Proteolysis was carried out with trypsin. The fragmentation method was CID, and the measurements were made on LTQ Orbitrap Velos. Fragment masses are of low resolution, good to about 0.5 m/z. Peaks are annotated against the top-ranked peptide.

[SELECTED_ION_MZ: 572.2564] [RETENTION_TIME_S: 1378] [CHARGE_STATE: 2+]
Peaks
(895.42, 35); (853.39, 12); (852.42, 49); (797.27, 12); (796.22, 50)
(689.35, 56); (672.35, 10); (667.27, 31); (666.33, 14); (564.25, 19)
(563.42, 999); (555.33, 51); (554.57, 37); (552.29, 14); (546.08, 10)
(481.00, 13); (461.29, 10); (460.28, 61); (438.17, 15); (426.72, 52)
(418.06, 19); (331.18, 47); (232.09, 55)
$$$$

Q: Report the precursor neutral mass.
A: Applying (m/z − 1.00728) × 2 yields 1142.498 Da.

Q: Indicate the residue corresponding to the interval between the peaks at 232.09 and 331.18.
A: The match is valine (V): gap 99.09, residue mass 99.07.

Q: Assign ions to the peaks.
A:
232.09 y2 +GR
331.18 y3 +V
460.28 y4 +E
689.35 y6 +ND
852.42 y7 +Y
426.72 y7²⁺
438.17 b3-NH3
667.27 b5-NH3
796.22 b6-NH3
895.42 b7-NH3
563.42 precursor-H2O²⁺
461.29 y4 iso1
797.27 b6-NH3 iso1
853.39 y7 iso1

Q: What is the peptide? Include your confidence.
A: QYYNDEVGR (prob. 99%)

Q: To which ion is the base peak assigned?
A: Assignment for m/z 563.42: precursor-H2O²⁺, i.e. the whole peptide after loss of water.

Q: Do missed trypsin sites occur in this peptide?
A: Count: 0.

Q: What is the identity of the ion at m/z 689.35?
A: The peak at m/z 689.35 comes from y6, that is, the last 6 residues (NDEVGR), charge 1+.

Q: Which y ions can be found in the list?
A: y2, y3, y4, y6 and y7.